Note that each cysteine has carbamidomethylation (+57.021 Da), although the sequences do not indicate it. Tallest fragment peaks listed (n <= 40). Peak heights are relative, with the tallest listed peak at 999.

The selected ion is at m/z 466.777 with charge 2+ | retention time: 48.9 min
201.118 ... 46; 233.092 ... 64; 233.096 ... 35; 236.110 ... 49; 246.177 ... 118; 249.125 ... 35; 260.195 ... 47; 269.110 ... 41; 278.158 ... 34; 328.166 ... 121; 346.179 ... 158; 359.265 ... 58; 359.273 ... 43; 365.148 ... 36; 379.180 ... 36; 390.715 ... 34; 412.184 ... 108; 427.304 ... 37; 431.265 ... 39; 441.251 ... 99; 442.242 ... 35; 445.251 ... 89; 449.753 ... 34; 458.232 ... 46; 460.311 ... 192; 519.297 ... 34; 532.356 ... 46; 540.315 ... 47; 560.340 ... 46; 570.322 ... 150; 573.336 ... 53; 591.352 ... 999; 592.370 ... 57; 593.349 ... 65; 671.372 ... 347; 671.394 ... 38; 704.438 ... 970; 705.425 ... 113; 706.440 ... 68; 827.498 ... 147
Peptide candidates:
#1 DLIMTIVK (secure)
Calculated monoisotopic mass: 931.5412 Da | Matched intensity: 56% | Bond coverage: 5 of 7 | Organism: Candidatus Lokiarchaeum | Observed mass: 931.539 Da
Peak labels: [(246.177, "y2"), (359.265, "y3"), (460.311, "y4"), (591.352, "y5"), (704.438, "y6"), (573.336, "y5-H2O"), (233.096, "MT internal"), (328.166, "IMT-H2O internal"), (346.179, "IMT internal")]

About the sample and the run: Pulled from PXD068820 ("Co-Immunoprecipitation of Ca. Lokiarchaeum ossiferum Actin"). Material from Candidatus Lokiarchaeum ossiferum was analysed. Experimental condition: material: formaldehyde-crosslinked cell lysate; treatment: IgG beads (control); extract: immunoprecipitation, on-bead digest. Digestion: trypsin. Note that the instrument was timsTOF HT.